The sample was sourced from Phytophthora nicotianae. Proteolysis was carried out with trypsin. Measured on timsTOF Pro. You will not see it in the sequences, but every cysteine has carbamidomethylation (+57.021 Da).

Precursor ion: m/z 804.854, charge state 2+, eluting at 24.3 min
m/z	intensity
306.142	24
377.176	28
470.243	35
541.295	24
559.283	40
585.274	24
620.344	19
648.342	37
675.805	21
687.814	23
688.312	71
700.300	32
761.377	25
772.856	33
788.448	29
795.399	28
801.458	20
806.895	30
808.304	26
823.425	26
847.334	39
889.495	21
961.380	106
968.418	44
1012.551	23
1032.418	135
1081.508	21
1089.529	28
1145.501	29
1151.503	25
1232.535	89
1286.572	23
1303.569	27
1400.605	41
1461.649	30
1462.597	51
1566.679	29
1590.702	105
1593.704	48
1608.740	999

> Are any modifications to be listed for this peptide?
Yep: oxidation on M9 and oxidation on M12.

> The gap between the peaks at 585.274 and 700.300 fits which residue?
Delta = 115.026; match: aspartate (D) (residue mass 115.027).

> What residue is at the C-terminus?
Lysine, symbol K.

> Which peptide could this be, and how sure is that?
FSAASLANM[Oxidation]DGM[Oxidation]FSK
ID confidence: 0.99

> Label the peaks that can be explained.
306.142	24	b3
377.176	28	?
470.243	35	?
541.295	24	?
559.283	40	b6-H2O
585.274	24	y5
620.344	19	a7
648.342	37	b7
675.805	21	?
687.814	23	y13^2+
688.312	71	?
700.300	32	y6
761.377	25	?
772.856	33	p-CH4SO^2+
788.448	29	?
795.399	28	?
801.458	20	?
806.895	30	?
808.304	26	?
823.425	26	?
847.334	39	y7
889.495	21	?
961.380	106	y8
968.418	44	y9-CH4SO
1012.551	23	?
1032.418	135	y9
1081.508	21	y10-CH4SO
1089.529	28	?
1145.501	29	y10
1151.503	25	?
1232.535	89	y11
1286.572	23	?
1303.569	27	y12
1400.605	41	?
1461.649	30	y14
1462.597	51	b14
1566.679	29	?
1590.702	105	?
1593.704	48	?
1608.740	999	?

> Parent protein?
C2 domain-containing protein (L914_16950, W2MJ08), residues 157 to 171 (shared; other genes: 3).

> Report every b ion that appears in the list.
b3, b7 and b14.